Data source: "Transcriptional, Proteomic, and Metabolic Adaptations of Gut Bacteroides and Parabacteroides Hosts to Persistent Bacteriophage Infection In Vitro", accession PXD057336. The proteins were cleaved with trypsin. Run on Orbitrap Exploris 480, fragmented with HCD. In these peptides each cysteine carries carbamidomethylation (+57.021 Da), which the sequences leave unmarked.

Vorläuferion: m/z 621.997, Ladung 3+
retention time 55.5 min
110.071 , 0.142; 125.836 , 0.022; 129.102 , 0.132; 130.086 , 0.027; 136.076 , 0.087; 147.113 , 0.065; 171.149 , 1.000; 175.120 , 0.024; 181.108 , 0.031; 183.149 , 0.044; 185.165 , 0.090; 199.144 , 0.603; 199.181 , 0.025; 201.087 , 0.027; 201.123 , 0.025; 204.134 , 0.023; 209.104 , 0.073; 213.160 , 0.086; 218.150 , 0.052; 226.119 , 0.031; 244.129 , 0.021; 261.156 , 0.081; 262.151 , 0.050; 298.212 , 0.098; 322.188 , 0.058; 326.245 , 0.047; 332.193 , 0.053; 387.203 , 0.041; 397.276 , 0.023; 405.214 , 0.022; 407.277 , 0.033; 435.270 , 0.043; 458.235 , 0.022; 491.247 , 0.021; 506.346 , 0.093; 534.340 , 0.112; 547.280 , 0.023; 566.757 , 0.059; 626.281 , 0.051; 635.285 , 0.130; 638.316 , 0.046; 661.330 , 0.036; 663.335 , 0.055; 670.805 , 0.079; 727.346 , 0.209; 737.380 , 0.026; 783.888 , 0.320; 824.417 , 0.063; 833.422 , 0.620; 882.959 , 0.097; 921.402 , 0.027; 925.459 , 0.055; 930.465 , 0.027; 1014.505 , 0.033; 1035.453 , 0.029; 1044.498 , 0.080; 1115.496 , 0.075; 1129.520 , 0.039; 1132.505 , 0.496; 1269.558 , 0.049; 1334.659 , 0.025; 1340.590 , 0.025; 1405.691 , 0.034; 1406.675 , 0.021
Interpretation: VVVLLAHPNMENSQANK - 99%
PTMs: none | Bonds covered: 14 of 16 | Measured neutral mass: 1862.969 Da | Order not shown by the fragments: M10-E11, S13-Q14
Annotation:
  147.11 y1
  261.16 y2
  332.19 y3
  547.28 y5
  661.33 y6
  921.40 y8
  1035.45 y9
  1132.51 y10
  566.76 y10++
  1269.56 y11
  635.29 y11++
  1340.59 y12
  670.81 y12++
  727.35 y13++
  783.89 y14++
  833.42 y15++
  882.96 y16++
  199.14 b2
  298.21 b3
  129.10 y1-H2O
  130.09 y1-NH3
  244.13 y2-NH3
  626.28 y11-H2O++
  824.42 y15-H2O++
  171.15 a2
  181.11 AH-CO internal
  185.17 VL-CO internal
  209.10 AH internal
  213.16 VL internal
  322.19 LAH internal
  326.25 VLL internal
  435.27 LLAH internal
  110.07 imm. H
Likely co-fragmented peptide: IGM(+15.99)TSVFSAEGK [z=2] - y2 204.13, y5 491.25, y6 638.32, y7 737.38, y9 925.46, y11 1129.52